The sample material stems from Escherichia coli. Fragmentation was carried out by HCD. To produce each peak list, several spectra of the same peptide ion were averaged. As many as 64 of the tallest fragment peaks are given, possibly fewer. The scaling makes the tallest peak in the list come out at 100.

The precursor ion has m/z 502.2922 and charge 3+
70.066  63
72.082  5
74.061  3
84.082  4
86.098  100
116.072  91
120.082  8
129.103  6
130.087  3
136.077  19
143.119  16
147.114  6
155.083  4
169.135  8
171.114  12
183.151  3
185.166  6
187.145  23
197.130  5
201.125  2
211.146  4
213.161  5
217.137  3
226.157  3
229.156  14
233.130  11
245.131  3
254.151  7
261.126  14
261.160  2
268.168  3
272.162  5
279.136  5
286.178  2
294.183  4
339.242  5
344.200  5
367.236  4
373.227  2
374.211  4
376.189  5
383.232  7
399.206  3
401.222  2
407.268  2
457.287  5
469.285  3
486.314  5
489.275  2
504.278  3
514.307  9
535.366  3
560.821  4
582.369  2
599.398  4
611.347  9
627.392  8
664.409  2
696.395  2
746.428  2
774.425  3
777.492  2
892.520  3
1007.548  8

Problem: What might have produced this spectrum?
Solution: LGITLDDLEKLFK (almost certain, 99%)

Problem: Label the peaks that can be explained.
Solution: y1 at 147.114, y1^2+ at 74.061, y2 at 294.183, y3 at 407.268, y4 at 535.366, y5 at 664.409, y6 at 777.492, y7 at 892.520, y8 at 1007.548, y8^2+ at 504.278, y9^2+ at 560.821, y10^2+ at 611.347, y12^2+ at 696.395, b2 at 171.114, y1-18 at 129.103, y1-17 at 130.087, b4-18 at 367.236, a2 at 143.119, int(GIT-18) at 254.151, int(GIT) at 272.162, K-17 immonium at 84.082, L/I immonium at 86.098, F immonium at 120.082